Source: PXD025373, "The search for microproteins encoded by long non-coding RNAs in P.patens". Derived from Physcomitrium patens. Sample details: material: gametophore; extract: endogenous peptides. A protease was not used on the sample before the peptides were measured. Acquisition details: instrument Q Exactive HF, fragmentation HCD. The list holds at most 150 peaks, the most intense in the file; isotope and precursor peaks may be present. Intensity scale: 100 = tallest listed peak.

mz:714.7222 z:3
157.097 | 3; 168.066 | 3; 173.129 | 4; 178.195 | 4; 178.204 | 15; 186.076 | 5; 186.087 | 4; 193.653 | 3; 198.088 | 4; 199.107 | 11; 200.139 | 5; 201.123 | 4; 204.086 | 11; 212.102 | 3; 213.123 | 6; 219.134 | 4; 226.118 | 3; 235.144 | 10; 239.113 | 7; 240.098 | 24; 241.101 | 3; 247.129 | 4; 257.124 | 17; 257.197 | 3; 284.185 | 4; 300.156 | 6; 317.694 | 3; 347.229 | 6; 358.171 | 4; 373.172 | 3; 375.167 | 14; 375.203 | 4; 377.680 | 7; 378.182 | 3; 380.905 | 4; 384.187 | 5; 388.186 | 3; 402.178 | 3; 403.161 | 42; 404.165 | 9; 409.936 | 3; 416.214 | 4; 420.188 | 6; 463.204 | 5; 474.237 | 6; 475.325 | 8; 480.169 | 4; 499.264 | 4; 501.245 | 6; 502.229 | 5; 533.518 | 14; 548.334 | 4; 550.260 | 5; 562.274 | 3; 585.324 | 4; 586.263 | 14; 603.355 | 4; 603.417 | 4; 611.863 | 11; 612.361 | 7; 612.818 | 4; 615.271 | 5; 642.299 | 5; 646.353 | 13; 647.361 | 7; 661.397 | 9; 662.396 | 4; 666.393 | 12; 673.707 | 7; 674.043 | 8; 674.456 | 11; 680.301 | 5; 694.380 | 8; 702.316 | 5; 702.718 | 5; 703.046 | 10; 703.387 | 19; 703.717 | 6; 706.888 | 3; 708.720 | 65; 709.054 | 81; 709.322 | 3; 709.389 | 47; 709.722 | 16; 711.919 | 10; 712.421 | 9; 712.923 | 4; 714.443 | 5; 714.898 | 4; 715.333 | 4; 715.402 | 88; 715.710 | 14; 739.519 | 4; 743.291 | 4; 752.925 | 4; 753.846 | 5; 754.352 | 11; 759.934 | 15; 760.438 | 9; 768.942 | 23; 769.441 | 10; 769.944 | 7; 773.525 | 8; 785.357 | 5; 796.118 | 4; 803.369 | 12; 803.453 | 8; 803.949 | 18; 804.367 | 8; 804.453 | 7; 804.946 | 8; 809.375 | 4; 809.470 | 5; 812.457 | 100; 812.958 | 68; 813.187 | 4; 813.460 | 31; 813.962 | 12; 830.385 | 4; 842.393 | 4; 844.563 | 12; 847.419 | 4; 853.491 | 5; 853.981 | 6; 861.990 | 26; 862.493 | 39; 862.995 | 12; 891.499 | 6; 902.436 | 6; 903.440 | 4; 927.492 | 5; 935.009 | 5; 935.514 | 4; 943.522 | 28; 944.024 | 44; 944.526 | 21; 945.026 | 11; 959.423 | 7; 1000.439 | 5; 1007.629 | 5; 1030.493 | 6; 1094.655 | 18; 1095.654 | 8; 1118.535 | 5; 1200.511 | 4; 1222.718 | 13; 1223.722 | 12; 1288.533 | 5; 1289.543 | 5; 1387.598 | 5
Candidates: {"QQYVSNTVQSYAVAKKKLS": 0.99}
Error: -1.5 ppm
Explained intensity: 64%
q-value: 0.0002
Neutral mass: 2141.145 Da
Residues the ladder does not order: L18-S19
Marked peaks: y2 (219.134); y3 (347.229); y4 (475.325); y5 (603.417); y6 (674.456); y7 (773.525); y8 (844.563); y9 (1007.629); y10 (1094.655); y11 (1222.718); y11²⁺ (611.863); y12²⁺ (661.397); y13²⁺ (711.919); y14²⁺ (768.942); y15²⁺ (812.457); y16²⁺ (861.990); y17²⁺ (943.522); b2 (257.124); b3 (420.188); y2-H2O (201.123); y11-NH3²⁺ (603.355); y14-H2O²⁺ (759.934); y15-H2O²⁺ (803.453); y15-NH3²⁺ (803.949); y17-NH3²⁺ (935.009); b2-H2O (239.113); b2-NH3 (240.098); b3-H2O (402.178); b3-NH3 (403.161); b4-H2O (501.245); b4-NH3 (502.229); b6-H2O (702.316); b7-H2O (803.369); b8-H2O (902.436); b9-H2O (1030.493); precursor-H2O³⁺ (708.720); int(AK) (200.139); int(KK) (257.197); int(TVQS) (416.214); b2-NH3 iso1 (241.101); b3-NH3 iso1 (404.165); y11²⁺ iso1 (612.361); precursor-H2O³⁺ iso1 (709.054); precursor-H2O³⁺ iso2 (709.389); precursor-H2O³⁺ iso3 (709.722); y13²⁺ iso1 (712.421); y13²⁺ iso2 (712.923); y14-H2O²⁺ iso1 (760.438); y14²⁺ iso1 (769.441); y14²⁺ iso2 (769.944); b7-H2O iso1 (804.367); y15-NH3²⁺ iso1 (804.453); y15²⁺ iso1 (812.958); y15²⁺ iso2 (813.460); y15²⁺ iso3 (813.962); y16²⁺ iso1 (862.493); y16²⁺ iso2 (862.995); b8-H2O iso1 (903.440); y17-NH3²⁺ iso1 (935.514); y17²⁺ iso1 (944.024); y17²⁺ iso2 (944.526); y17²⁺ iso3 (945.026); y10 iso1 (1095.654); y11 iso1 (1223.722)